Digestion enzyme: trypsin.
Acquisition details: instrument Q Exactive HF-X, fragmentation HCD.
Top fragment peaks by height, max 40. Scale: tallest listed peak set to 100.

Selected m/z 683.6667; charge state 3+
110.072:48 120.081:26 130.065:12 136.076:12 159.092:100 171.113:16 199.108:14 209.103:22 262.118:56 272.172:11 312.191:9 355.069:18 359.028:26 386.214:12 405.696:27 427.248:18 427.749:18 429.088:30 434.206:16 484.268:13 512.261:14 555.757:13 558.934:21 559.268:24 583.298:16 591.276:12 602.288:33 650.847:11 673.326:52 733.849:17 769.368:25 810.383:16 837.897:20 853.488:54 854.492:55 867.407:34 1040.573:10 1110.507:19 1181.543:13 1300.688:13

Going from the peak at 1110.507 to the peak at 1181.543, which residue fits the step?
A difference of 71.036 is observed; it matches alanine (A), residue mass 71.037.

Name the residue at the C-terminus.
R = arginine.

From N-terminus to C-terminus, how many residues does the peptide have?
Its length is 18 residues.

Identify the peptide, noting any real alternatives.
FNIHAVWAGWGHASENPR [0.99]

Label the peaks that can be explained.
110.072 (immonium H); 120.081 (immonium F); 159.092 (immonium W); 171.113 (int AV); 209.103 (int HA); 262.118 (b2); 272.172 (y2); 386.214 (y3); 405.696 (y7^2); 434.206 (y8^2); 484.268 (a4); 512.261 (b4); 555.757 (y10^2); 558.934 (y15^3); 559.268 (y15^3 iso1); 583.298 (b5); 591.276 (y11^2); 602.288 (y5); 673.326 (y6); 733.849 (y13^2); 769.368 (y14^2); 810.383 (y7); 837.897 (y15^2); 867.407 (y8); 1110.507 (y10); 1181.543 (y11)